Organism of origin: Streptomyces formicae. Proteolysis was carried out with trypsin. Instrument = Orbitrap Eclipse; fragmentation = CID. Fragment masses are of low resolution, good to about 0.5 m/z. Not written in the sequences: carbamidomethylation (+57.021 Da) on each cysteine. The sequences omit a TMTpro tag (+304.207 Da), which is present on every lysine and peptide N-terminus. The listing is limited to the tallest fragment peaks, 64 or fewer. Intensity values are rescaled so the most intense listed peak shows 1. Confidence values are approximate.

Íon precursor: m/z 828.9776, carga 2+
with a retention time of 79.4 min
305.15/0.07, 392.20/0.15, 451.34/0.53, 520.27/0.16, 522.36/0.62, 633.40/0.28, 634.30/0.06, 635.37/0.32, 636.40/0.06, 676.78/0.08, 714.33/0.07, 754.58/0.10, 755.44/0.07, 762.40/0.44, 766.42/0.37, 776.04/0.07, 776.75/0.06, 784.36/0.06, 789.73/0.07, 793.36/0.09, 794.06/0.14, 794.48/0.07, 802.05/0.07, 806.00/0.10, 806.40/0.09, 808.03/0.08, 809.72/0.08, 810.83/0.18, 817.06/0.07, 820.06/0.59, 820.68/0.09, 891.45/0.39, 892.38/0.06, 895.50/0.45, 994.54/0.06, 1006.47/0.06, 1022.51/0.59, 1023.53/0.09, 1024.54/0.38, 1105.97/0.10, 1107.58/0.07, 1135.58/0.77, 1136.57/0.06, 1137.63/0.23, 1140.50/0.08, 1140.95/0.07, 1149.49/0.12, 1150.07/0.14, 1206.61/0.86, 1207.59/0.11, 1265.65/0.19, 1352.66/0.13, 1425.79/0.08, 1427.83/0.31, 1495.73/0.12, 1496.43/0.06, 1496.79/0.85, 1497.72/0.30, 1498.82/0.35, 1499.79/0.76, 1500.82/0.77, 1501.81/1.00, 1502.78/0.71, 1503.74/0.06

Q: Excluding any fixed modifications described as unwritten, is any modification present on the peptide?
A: Negative.

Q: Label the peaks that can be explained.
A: 451.34 (y1 +K), 522.36 (y2 +A), 635.37 (y3 +L), 766.42 (y4 +M), 895.50 (y5 +E), 1024.54 (y6 +E), 1137.63 (y7 +L), 1265.65 (y8 +Q), 392.20 (b1 +S), 520.27 (b2 +Q), 633.40 (b3 +L), 762.40 (b4 +E), 891.45 (b5 +E), 1022.51 (b6 +M), 1135.58 (b7 +L), 1206.61 (b8 +A), 1006.47 (y6-18), 994.54 (a6), 1107.58 (a7), 820.06 (p-18^2+), 634.30 (b3 iso1), 636.40 (y3 iso1), 892.38 (b5 iso1), 1023.53 (b6 iso1), 1136.57 (b7 iso1), 1207.59 (b8 iso1)

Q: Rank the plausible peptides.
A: SQLEEMLAK
ID confidence: very strong

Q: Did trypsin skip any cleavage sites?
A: None present.

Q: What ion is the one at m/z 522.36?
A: m/z 522.36 is y2: the last 2 residues (AK), charge 1+.

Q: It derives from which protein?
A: ATP-dependent Clp protease proteolytic subunit (clpP, A0A291Q7T0), residues 181 to 189.

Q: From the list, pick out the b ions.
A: b1, b2, b3, b4, b5, b6, b7 and b8.